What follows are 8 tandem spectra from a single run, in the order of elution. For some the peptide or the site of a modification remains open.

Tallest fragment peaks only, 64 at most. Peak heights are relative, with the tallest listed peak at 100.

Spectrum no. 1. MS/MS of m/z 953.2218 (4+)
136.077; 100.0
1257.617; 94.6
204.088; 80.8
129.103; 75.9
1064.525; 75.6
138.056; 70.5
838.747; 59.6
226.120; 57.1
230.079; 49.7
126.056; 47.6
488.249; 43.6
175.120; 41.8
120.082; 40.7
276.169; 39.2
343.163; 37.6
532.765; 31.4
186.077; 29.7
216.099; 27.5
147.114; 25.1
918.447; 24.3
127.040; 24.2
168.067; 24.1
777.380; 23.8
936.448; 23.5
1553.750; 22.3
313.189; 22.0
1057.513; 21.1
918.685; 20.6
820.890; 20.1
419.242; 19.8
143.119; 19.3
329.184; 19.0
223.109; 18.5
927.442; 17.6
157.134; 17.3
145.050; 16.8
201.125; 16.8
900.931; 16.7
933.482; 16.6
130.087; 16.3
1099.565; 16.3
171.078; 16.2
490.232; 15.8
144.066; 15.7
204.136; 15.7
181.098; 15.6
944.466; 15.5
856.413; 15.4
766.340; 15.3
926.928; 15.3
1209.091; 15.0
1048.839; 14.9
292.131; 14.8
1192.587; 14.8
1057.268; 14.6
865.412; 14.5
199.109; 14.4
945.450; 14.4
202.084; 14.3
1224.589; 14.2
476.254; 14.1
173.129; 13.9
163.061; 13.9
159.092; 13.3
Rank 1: ALQYIESQPQKPQQTYQPQPTYQPQQ(deam)YQPFR, long shot, 30%; ALQYIESQPQKPQQTYQPQPTYQPQ(deam)QYQPFR, long shot, 30%; ALQYIESQPQKPQQTYQPQPTYQPQQYQ(deam)PFR, long shot, 30%
The peaks do not settle the modification site.
Fragment matches (first sequence):
136.077; 100.0 (imm. Y)
1257.617; 94.6 (?)
204.088; 80.8 (?)
129.103; 75.9 (?)
1064.525; 75.6 (y_8)
138.056; 70.5 (?)
838.747; 59.6 (?)
226.120; 57.1 (?)
230.079; 49.7 (?)
126.056; 47.6 (?)
488.249; 43.6 (?)
175.120; 41.8 (y_1)
120.082; 40.7 (imm. F)
276.169; 39.2 (?)
343.163; 37.6 (?)
532.765; 31.4 (y_8^2)
186.077; 29.7 (?)
216.099; 27.5 (?)
147.114; 25.1 (?)
918.447; 24.3 (?)
127.040; 24.2 (?)
168.067; 24.1 (?)
777.380; 23.8 (y_12^2)
936.448; 23.5 (?)
1553.750; 22.3 (y_12)
313.189; 22.0 (b_3)
1057.513; 21.1 (?)
918.685; 20.6 (?)
820.890; 20.1 (?)
419.242; 19.8 (y_3)
143.119; 19.3 (?)
329.184; 19.0 (?)
223.109; 18.5 (?)
927.442; 17.6 (?)
157.134; 17.3 (a_2)
145.050; 16.8 (?)
201.125; 16.8 (?)
900.931; 16.7 (?)
933.482; 16.6 (b_8)
130.087; 16.3 (?)
1099.565; 16.3 (?)
171.078; 16.2 (?)
490.232; 15.8 (internal-TYQP)
144.066; 15.7 (?)
204.136; 15.7 (?)
181.098; 15.6 (?)
944.466; 15.5 (?)
856.413; 15.4 (?)
766.340; 15.3 (?)
926.928; 15.3 (?)
1209.091; 15.0 (?)
1048.839; 14.9 (?)
292.131; 14.8 (?)
1192.587; 14.8 (y_9)
1057.268; 14.6 (?)
865.412; 14.5 (?)
199.109; 14.4 (?)
945.450; 14.4 (y_15-NH3^2)
202.084; 14.3 (?)
1224.589; 14.2 (?)
476.254; 14.1 (b_4)
173.129; 13.9 (?)
163.061; 13.9 (?)
159.092; 13.3 (?)

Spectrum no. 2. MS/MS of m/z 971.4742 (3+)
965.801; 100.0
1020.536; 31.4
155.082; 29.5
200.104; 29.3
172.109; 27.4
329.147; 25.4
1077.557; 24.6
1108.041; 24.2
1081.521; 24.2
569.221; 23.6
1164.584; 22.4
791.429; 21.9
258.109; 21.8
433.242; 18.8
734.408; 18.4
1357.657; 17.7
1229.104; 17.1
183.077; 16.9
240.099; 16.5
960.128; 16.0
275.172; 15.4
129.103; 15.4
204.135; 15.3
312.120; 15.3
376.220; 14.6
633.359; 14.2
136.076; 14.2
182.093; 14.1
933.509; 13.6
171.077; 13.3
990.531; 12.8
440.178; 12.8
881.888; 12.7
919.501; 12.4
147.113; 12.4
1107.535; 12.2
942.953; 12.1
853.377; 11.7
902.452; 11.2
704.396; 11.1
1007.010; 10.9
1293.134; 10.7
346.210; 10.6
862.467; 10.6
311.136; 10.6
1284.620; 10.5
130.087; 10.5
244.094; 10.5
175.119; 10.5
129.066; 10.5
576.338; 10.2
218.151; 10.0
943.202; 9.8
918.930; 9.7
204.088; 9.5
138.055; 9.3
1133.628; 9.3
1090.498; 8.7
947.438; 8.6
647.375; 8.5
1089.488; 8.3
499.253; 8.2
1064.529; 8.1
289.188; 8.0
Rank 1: QAEQELSDAH(cam)EQLNELSAQSASLSAAK, toss-up, 50%; QAEQELSD(cam)AHEQLNELSAQSASLSAAK, long shot, 10%; QAEQELSDAHE(cam)QLNELSAQSASLSAAK, long shot, 10%; QAEQELSDAHEQLNE(cam)LSAQSASLSAAK, long shot, 10%; something else, long shot, 20%
The peaks do not settle the modification site.
Fragment matches (first sequence):
965.801; 100.0 (p-NH3^3)
1020.536; 31.4 (y_11)
155.082; 29.5 (?)
200.104; 29.3 (b_2)
172.109; 27.4 (a_2)
329.147; 25.4 (b_3)
1077.557; 24.6 (?)
1108.041; 24.2 (y_21^2 iso1)
1081.521; 24.2 (?)
569.221; 23.6 (b_5-NH3)
1164.584; 22.4 (?)
791.429; 21.9 (?)
258.109; 21.8 (internal-EQ)
433.242; 18.8 (?)
734.408; 18.4 (y_8)
1357.657; 17.7 (?)
1229.104; 17.1 (?)
183.077; 16.9 (b_2-NH3)
240.099; 16.5 (internal-EQ-H2O)
960.128; 16.0 (?)
275.172; 15.4 (?)
129.103; 15.4 (y_1-H2O)
204.135; 15.3 (?)
312.120; 15.3 (b_3-NH3)
376.220; 14.6 (y_4)
633.359; 14.2 (?)
136.076; 14.2 (?)
182.093; 14.1 (b_2-H2O)
933.509; 13.6 (y_10)
171.077; 13.3 (?)
990.531; 12.8 (?)
440.178; 12.8 (b_4-NH3)
881.888; 12.7 (b_15-NH3^2)
919.501; 12.4 (?)
147.113; 12.4 (y_1)
1107.535; 12.2 (y_21^2)
942.953; 12.1 (?)
853.377; 11.7 (?)
902.452; 11.2 (?)
704.396; 11.1 (?)
1007.010; 10.9 (?)
1293.134; 10.7 (?)
346.210; 10.6 (?)
862.467; 10.6 (y_9)
311.136; 10.6 (b_3-H2O)
1284.620; 10.5 (?)
130.087; 10.5 (y_1-NH3)
244.094; 10.5 (internal-NE)
175.119; 10.5 (?)
129.066; 10.5 (?)
576.338; 10.2 (y_6)
218.151; 10.0 (y_2)
943.202; 9.8 (?)
918.930; 9.7 (?)
204.088; 9.5 (?)
138.055; 9.3 (?)
1133.628; 9.3 (y_12)
1090.498; 8.7 (?)
947.438; 8.6 (?)
647.375; 8.5 (y_7)
1089.488; 8.3 (?)
499.253; 8.2 (?)
1064.529; 8.1 (?)
289.188; 8.0 (y_3)

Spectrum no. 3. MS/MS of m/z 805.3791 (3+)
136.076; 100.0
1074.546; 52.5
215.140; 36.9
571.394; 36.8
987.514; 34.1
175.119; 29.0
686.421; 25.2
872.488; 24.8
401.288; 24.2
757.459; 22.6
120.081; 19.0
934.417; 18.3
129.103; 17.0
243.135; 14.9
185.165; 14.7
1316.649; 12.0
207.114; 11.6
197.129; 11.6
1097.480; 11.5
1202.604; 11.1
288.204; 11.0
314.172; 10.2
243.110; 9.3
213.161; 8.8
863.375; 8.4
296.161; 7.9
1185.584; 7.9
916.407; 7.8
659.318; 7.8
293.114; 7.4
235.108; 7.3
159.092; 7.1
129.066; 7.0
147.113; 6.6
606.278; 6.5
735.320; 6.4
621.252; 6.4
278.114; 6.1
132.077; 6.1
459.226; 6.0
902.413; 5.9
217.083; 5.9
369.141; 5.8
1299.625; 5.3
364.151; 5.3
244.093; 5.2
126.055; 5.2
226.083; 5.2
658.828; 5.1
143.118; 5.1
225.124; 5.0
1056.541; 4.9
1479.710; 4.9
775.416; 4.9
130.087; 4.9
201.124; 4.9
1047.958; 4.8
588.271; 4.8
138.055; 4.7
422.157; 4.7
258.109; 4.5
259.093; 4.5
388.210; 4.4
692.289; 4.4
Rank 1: EIAYEEQAYNQSDDADGILIR isolated at M+1, near certain, 99%
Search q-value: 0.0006
Stretches of unproven order: E1-I2, Y4-E5, G17-I18
Fragment matches:
136.076; 100.0 (imm. Y)
1074.546; 52.5 (y_10)
215.140; 36.9 (a_2)
571.394; 36.8 (y_5)
987.514; 34.1 (y_9)
175.119; 29.0 (y_1)
686.421; 25.2 (y_6)
872.488; 24.8 (y_8)
401.288; 24.2 (y_3)
757.459; 22.6 (y_7)
120.081; 19.0 (?)
934.417; 18.3 (b_8)
129.103; 17.0 (?)
243.135; 14.9 (b_2)
185.165; 14.7 (?)
1316.649; 12.0 (y_12)
207.114; 11.6 (internal-AY-CO)
197.129; 11.6 (?)
1097.480; 11.5 (b_9)
1202.604; 11.1 (y_11)
288.204; 11.0 (y_2)
314.172; 10.2 (b_3)
243.110; 9.3 (internal-NQ)
213.161; 8.8 (?)
863.375; 8.4 (b_7)
296.161; 7.9 (b_3-H2O)
1185.584; 7.9 (y_11-NH3)
916.407; 7.8 (b_8-H2O)
659.318; 7.8 (?)
293.114; 7.4 (internal-YE)
235.108; 7.3 (internal-AY)
159.092; 7.1 (?)
129.066; 7.0 (?)
147.113; 6.6 (?)
606.278; 6.5 (b_5)
735.320; 6.4 (b_6)
621.252; 6.4 (?)
278.114; 6.1 (internal-YN)
132.077; 6.1 (?)
459.226; 6.0 (b_4-H2O)
902.413; 5.9 (?)
217.083; 5.9 (?)
369.141; 5.8 (?)
1299.625; 5.3 (y_12-NH3)
364.151; 5.3 (internal-AYE)
244.093; 5.2 (internal-ADG)
126.055; 5.2 (?)
226.083; 5.2 (?)
658.828; 5.1 (y_12^2)
143.118; 5.1 (?)
225.124; 5.0 (b_2-H2O)
1056.541; 4.9 (y_10-H2O)
1479.710; 4.9 (y_13)
775.416; 4.9 (?)
130.087; 4.9 (?)
201.124; 4.9 (?)
1047.958; 4.8 (?)
588.271; 4.8 (b_5-H2O)
138.055; 4.7 (?)
422.157; 4.7 (internal-YEE)
258.109; 4.5 (internal-EQ)
259.093; 4.5 (internal-EE)
388.210; 4.4 (?)
692.289; 4.4 (?)

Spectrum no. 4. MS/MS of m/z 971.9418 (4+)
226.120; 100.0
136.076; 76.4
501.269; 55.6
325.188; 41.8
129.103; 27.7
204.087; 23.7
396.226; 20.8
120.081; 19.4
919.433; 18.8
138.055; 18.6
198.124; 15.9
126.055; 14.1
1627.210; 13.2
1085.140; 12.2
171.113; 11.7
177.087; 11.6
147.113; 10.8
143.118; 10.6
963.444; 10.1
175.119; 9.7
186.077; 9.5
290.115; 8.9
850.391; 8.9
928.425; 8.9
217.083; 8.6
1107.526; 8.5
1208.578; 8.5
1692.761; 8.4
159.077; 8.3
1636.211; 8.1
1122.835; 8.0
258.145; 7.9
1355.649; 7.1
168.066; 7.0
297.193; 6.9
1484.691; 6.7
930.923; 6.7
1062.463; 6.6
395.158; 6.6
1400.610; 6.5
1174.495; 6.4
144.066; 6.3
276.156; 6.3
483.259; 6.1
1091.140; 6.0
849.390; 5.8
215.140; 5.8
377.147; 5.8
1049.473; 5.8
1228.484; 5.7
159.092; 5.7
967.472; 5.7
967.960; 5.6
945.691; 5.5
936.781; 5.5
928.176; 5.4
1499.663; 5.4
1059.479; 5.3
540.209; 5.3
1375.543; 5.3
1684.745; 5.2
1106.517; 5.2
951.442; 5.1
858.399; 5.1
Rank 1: GSYSYTNTDGKPETITYFADETGYHAQGESIPQVAS, very likely, 90%
Error: +1.1 ppm
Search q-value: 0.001
Stretches of unproven order: G1-S4, Y5-K11, P12-E13, T14-T16, Y17-Q27, G28-S30, P32-Q33, A35-S36
Fragment matches:
226.120; 100.0 (?)
136.076; 76.4 (imm. Y)
501.269; 55.6 (y_5)
325.188; 41.8 (internal-PQV)
129.103; 27.7 (?)
204.087; 23.7 (?)
396.226; 20.8 (internal-PQVA)
120.081; 19.4 (imm. F)
919.433; 18.8 (?)
138.055; 18.6 (?)
198.124; 15.9 (?)
126.055; 14.1 (?)
1627.210; 13.2 (b_30-H2O^2)
1085.140; 12.2 (?)
171.113; 11.7 (?)
177.087; 11.6 (y_2)
147.113; 10.8 (?)
143.118; 10.6 (?)
963.444; 10.1 (?)
175.119; 9.7 (?)
186.077; 9.5 (?)
290.115; 8.9 (b_3-H2O)
850.391; 8.9 (?)
928.425; 8.9 (?)
217.083; 8.6 (?)
1107.526; 8.5 (?)
1208.578; 8.5 (?)
1692.761; 8.4 (b_31^2)
159.077; 8.3 (y_2-H2O)
1636.211; 8.1 (b_30^2)
1122.835; 8.0 (?)
258.145; 7.9 (y_3-H2O)
1355.649; 7.1 (?)
168.066; 7.0 (?)
297.193; 6.9 (?)
1484.691; 6.7 (?)
930.923; 6.7 (b_17-H2O^2)
1062.463; 6.6 (?)
395.158; 6.6 (b_4)
1400.610; 6.5 (b_13)
1174.495; 6.4 (b_11)
144.066; 6.3 (?)
276.156; 6.3 (y_3)
483.259; 6.1 (y_5-H2O)
1091.140; 6.0 (b_30^3)
849.390; 5.8 (b_16-H2O^2)
215.140; 5.8 (?)
377.147; 5.8 (b_4-H2O)
1049.473; 5.8 (?)
1228.484; 5.7 (?)
159.092; 5.7 (?)
967.472; 5.7 (?)
967.960; 5.6 (?)
945.691; 5.5 (?)
936.781; 5.5 (?)
928.176; 5.4 (?)
1499.663; 5.4 (b_27^2)
1059.479; 5.3 (?)
540.209; 5.3 (b_5-H2O)
1375.543; 5.3 (?)
1684.745; 5.2 (?)
1106.517; 5.2 (?)
951.442; 5.1 (?)
858.399; 5.1 (b_16^2)

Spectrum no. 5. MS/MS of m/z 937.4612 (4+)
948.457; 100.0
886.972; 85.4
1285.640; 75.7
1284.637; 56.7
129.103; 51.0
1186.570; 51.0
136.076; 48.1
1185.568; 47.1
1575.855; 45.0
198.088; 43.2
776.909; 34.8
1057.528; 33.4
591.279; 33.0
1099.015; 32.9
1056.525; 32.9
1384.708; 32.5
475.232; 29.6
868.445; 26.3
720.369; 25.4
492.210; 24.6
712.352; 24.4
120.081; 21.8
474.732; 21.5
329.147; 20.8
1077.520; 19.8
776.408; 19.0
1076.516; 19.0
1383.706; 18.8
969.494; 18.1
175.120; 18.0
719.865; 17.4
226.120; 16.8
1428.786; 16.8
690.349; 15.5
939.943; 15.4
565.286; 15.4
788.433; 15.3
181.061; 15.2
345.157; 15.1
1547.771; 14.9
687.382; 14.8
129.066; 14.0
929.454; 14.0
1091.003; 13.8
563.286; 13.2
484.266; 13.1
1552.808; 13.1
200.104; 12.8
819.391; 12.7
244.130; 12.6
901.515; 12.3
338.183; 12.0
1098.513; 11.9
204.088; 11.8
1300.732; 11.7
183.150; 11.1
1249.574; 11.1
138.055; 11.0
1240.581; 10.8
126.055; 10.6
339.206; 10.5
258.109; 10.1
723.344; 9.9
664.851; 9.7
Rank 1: (cam)-VSLKPEQQVEDQLPLEQNFNNYQPQQQEYR, long shot, 35%; something else, likely, 65%
Fragment matches:
948.457; 100.0 (y_7)
886.972; 85.4 (?)
1285.640; 75.7 (?)
1284.637; 56.7 (?)
129.103; 51.0 (a_1)
1186.570; 51.0 (?)
136.076; 48.1 (imm. Y)
1185.568; 47.1 (?)
1575.855; 45.0 (?)
198.088; 43.2 (?)
776.909; 34.8 (b_13^2 iso1)
1057.528; 33.4 (?)
591.279; 33.0 (?)
1099.015; 32.9 (?)
1056.525; 32.9 (?)
1384.708; 32.5 (?)
475.232; 29.6 (?)
868.445; 26.3 (?)
720.369; 25.4 (b_12^2 iso1)
492.210; 24.6 (?)
712.352; 24.4 (?)
120.081; 21.8 (imm. F)
474.732; 21.5 (y_7^2)
329.147; 20.8 (?)
1077.520; 19.8 (y_8 iso1)
776.408; 19.0 (b_13^2)
1076.516; 19.0 (y_8)
1383.706; 18.8 (?)
969.494; 18.1 (?)
175.120; 18.0 (y_1)
719.865; 17.4 (b_12^2)
226.120; 16.8 (b_2-H2O)
1428.786; 16.8 (?)
690.349; 15.5 (?)
939.943; 15.4 (?)
565.286; 15.4 (?)
788.433; 15.3 (?)
181.061; 15.2 (?)
345.157; 15.1 (?)
1547.771; 14.9 (?)
687.382; 14.8 (?)
129.066; 14.0 (?)
929.454; 14.0 (?)
1091.003; 13.8 (?)
563.286; 13.2 (?)
484.266; 13.1 (b_8^2)
1552.808; 13.1 (?)
200.104; 12.8 (?)
819.391; 12.7 (?)
244.130; 12.6 (b_2)
901.515; 12.3 (?)
338.183; 12.0 (y_2)
1098.513; 11.9 (y_17^2)
204.088; 11.8 (?)
1300.732; 11.7 (?)
183.150; 11.1 (?)
1249.574; 11.1 (?)
138.055; 11.0 (?)
1240.581; 10.8 (?)
126.055; 10.6 (?)
339.206; 10.5 (b_3-H2O)
258.109; 10.1 (?)
723.344; 9.9 (y_5)
664.851; 9.7 (?)

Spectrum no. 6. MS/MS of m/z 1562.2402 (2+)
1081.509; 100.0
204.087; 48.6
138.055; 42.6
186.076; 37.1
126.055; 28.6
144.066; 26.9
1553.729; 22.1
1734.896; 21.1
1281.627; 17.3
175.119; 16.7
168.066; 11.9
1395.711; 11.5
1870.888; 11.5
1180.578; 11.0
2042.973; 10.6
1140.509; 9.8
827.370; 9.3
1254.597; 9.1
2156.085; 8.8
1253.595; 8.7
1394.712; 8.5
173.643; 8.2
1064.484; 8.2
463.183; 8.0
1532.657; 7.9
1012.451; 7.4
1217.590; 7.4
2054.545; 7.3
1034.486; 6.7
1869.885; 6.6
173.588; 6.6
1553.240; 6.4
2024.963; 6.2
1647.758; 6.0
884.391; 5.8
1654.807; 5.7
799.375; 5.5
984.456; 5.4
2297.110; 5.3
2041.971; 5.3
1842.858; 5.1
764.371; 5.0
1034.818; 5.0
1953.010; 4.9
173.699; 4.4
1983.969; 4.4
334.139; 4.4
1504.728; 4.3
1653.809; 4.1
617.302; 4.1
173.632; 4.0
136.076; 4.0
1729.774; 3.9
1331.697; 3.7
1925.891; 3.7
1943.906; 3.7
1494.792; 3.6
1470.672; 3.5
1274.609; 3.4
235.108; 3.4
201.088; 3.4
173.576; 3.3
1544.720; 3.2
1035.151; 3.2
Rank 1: DFAEINHGQQ(deam)ISEC(cam)VITVPGYFNQAER, very likely, 85%; something else, long shot, 15%
Error: +8.2 ppm
Stretches of unproven order: F2-A3, Q10-I11, S12-E13, C14-V15, G20-Y21, N23-E26
Fragment matches:
1081.509; 100.0 (y_9)
204.087; 48.6 (?)
138.055; 42.6 (?)
186.076; 37.1 (?)
126.055; 28.6 (?)
144.066; 26.9 (?)
1553.729; 22.1 (p-NH3^2)
1734.896; 21.1 (?)
1281.627; 17.3 (y_11)
175.119; 16.7 (y_1)
168.066; 11.9 (?)
1395.711; 11.5 (y_12 iso1)
1870.888; 11.5 (y_16 iso1)
1180.578; 11.0 (y_10)
2042.973; 10.6 (b_18)
1140.509; 9.8 (?)
827.370; 9.3 (b_7)
1254.597; 9.1 (?)
2156.085; 8.8 (?)
1253.595; 8.7 (?)
1394.712; 8.5 (y_12)
173.643; 8.2 (?)
1064.484; 8.2 (y_9-NH3)
463.183; 8.0 (b_4)
1532.657; 7.9 (?)
1012.451; 7.4 (b_9)
1217.590; 7.4 (y_21^2)
2054.545; 7.3 (?)
1034.486; 6.7 (?)
1869.885; 6.6 (y_16)
173.588; 6.6 (?)
1553.240; 6.4 (p-H2O^2)
2024.963; 6.2 (b_18-H2O)
1647.758; 6.0 (?)
884.391; 5.8 (b_8)
1654.807; 5.7 (y_14 iso1)
799.375; 5.5 (a_7)
984.456; 5.4 (y_8)
2297.110; 5.3 (y_20)
2041.971; 5.3 (?)
1842.858; 5.1 (?)
764.371; 5.0 (y_6)
1034.818; 5.0 (?)
1953.010; 4.9 (?)
173.699; 4.4 (?)
1983.969; 4.4 (?)
334.139; 4.4 (b_3)
1504.728; 4.3 (y_26^2)
1653.809; 4.1 (y_14)
617.302; 4.1 (y_5)
173.632; 4.0 (?)
136.076; 4.0 (imm. Y)
1729.774; 3.9 (?)
1331.697; 3.7 (?)
1925.891; 3.7 (b_17-H2O)
1943.906; 3.7 (?)
1494.792; 3.6 (?)
1470.672; 3.5 (?)
1274.609; 3.4 (y_22^2)
235.108; 3.4 (a_2)
201.088; 3.4 (internal-AE)
173.576; 3.3 (?)
1544.720; 3.2 (?)
1035.151; 3.2 (?)

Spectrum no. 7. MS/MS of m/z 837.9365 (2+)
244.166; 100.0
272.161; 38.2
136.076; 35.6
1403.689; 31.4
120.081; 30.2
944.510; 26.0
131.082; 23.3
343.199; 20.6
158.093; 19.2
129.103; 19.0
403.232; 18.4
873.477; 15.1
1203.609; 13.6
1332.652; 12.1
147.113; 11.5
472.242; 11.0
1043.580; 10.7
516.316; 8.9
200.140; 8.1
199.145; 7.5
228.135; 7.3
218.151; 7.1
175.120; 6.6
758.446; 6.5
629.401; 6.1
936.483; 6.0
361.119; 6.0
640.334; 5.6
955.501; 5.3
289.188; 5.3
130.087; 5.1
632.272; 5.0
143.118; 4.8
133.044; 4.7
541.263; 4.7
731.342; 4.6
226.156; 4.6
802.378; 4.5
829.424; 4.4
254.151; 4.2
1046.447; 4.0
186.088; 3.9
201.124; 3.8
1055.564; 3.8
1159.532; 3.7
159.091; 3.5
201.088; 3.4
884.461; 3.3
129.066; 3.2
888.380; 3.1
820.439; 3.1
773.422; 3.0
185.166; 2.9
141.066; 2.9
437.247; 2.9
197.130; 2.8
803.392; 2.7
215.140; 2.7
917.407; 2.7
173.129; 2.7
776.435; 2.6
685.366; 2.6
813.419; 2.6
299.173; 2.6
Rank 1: (cam)-TIAEC(cam)VADELINAAK, likely, 70%; something else, long shot, 30%
Fragment matches:
244.166; 100.0 (a_2)
272.161; 38.2 (b_2)
136.076; 35.6 (?)
1403.689; 31.4 (y_13)
120.081; 30.2 (?)
944.510; 26.0 (y_9)
131.082; 23.3 (a_1)
343.199; 20.6 (b_3)
158.093; 19.2 (internal-NA-CO)
129.103; 19.0 (y_1-H2O)
403.232; 18.4 (y_4)
873.477; 15.1 (y_8)
1203.609; 13.6 (y_11)
1332.652; 12.1 (y_12)
147.113; 11.5 (y_1)
472.242; 11.0 (b_4)
1043.580; 10.7 (y_10)
516.316; 8.9 (y_5)
200.140; 8.1 (y_2-H2O)
199.145; 7.5 (?)
228.135; 7.3 (internal-IN)
218.151; 7.1 (y_2)
175.120; 6.6 (?)
758.446; 6.5 (y_7)
629.401; 6.1 (y_6)
936.483; 6.0 (?)
361.119; 6.0 (internal-AEC(cam))
640.334; 5.6 (?)
955.501; 5.3 (?)
289.188; 5.3 (y_3)
130.087; 5.1 (y_1-NH3)
632.272; 5.0 (b_5)
143.118; 4.8 (?)
133.044; 4.7 (imm. C(cam))
541.263; 4.7 (?)
731.342; 4.6 (b_6)
226.156; 4.6 (?)
802.378; 4.5 (b_7)
829.424; 4.4 (?)
254.151; 4.2 (b_2-H2O)
1046.447; 4.0 (b_9)
186.088; 3.9 (internal-NA)
201.124; 3.8 (y_2-NH3)
1055.564; 3.8 (?)
1159.532; 3.7 (b_10)
159.091; 3.5 (?)
201.088; 3.4 (internal-AE)
884.461; 3.3 (?)
129.066; 3.2 (?)
888.380; 3.1 (?)
820.439; 3.1 (?)
773.422; 3.0 (?)
185.166; 2.9 (?)
141.066; 2.9 (?)
437.247; 2.9 (?)
197.130; 2.8 (?)
803.392; 2.7 (?)
215.140; 2.7 (?)
917.407; 2.7 (b_8)
173.129; 2.7 (?)
776.435; 2.6 (?)
685.366; 2.6 (?)
813.419; 2.6 (?)
299.173; 2.6 (internal-INA)

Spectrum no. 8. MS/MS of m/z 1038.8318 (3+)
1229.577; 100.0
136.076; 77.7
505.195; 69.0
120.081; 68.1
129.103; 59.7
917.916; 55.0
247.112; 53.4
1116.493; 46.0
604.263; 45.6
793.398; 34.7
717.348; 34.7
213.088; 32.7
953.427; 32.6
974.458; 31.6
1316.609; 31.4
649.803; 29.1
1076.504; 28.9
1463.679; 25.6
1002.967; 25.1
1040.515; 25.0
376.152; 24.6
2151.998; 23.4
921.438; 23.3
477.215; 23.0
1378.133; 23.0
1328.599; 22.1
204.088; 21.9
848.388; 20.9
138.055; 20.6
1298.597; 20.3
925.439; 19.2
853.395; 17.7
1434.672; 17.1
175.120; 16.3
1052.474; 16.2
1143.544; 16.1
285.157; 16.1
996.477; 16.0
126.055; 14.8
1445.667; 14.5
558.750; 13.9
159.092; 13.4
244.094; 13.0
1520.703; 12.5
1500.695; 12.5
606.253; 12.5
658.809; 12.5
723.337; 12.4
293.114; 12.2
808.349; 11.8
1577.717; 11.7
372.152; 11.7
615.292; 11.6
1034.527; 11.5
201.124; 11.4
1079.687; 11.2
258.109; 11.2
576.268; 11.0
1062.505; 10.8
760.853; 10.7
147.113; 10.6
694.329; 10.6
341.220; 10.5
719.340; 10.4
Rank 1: (cam)-VQQSHGVC(cam)YISFGGQELGFPDYEVLMP, long shot, 35%; VQQSH(cam)GVC(cam)YISFGGQELGFPDYEVLMP, long shot, 5%; something else, toss-up, 60%
The peaks do not settle the modification site.
Fragment matches (first sequence):
1229.577; 100.0 (b_10)
136.076; 77.7 (imm. Y)
505.195; 69.0 (internal-PDYE)
120.081; 68.1 (imm. F)
129.103; 59.7 (a_1)
917.916; 55.0 (b_16^2)
247.112; 53.4 (y_2)
1116.493; 46.0 (b_9)
604.263; 45.6 (internal-PDYEV)
793.398; 34.7 (b_7)
717.348; 34.7 (internal-PDYEVL)
213.088; 32.7 (internal-PD)
953.427; 32.6 (b_8)
974.458; 31.6 (b_17^2)
1316.609; 31.4 (b_11)
649.803; 29.1 (b_11-H2O^2)
1076.504; 28.9 (b_19^2)
1463.679; 25.6 (b_12)
1002.967; 25.1 (b_18^2)
1040.515; 25.0 (?)
376.152; 24.6 (internal-PDY)
2151.998; 23.4 (b_19)
921.438; 23.3 (?)
477.215; 23.0 (b_8^2)
1378.133; 23.0 (b_24^2)
1328.599; 22.1 (b_23^2)
204.088; 21.9 (?)
848.388; 20.9 (y_7-H2O)
138.055; 20.6 (?)
1298.597; 20.3 (b_11-H2O)
925.439; 19.2 (a_8)
853.395; 17.7 (b_15^2)
1434.672; 17.1 (b_25^2)
175.120; 16.3 (?)
1052.474; 16.2 (?)
1143.544; 16.1 (?)
285.157; 16.1 (b_2)
996.477; 16.0 (?)
126.055; 14.8 (?)
1445.667; 14.5 (b_12-H2O)
558.750; 13.9 (b_9^2)
159.092; 13.4 (?)
244.094; 13.0 (?)
1520.703; 12.5 (b_13)
1500.695; 12.5 (?)
606.253; 12.5 (?)
658.809; 12.5 (b_11^2)
723.337; 12.4 (b_12-H2O^2)
293.114; 12.2 (internal-YE)
808.349; 11.8 (?)
1577.717; 11.7 (b_14)
372.152; 11.7 (internal-GGQE)
615.292; 11.6 (b_10^2)
1034.527; 11.5 (?)
201.124; 11.4 (internal-IS)
1079.687; 11.2 (?)
258.109; 11.2 (internal-QE)
576.268; 11.0 (?)
1062.505; 10.8 (?)
760.853; 10.7 (b_13^2)
147.113; 10.6 (?)
694.329; 10.6 (b_6)
341.220; 10.5 (?)
719.340; 10.4 (?)

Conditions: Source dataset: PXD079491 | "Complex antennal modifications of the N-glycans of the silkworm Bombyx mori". The sample originates from Bombyx mori. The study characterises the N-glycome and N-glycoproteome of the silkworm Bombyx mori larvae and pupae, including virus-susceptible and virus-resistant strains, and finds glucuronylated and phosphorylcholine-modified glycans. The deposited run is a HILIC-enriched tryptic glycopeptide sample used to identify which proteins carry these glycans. Conditions of this sample: extract: HILIC glycopeptide enrichment, trypsin in-solution digest. The protease here was trypsin. Instrument: Q Exactive HF (fragmentation by HCD).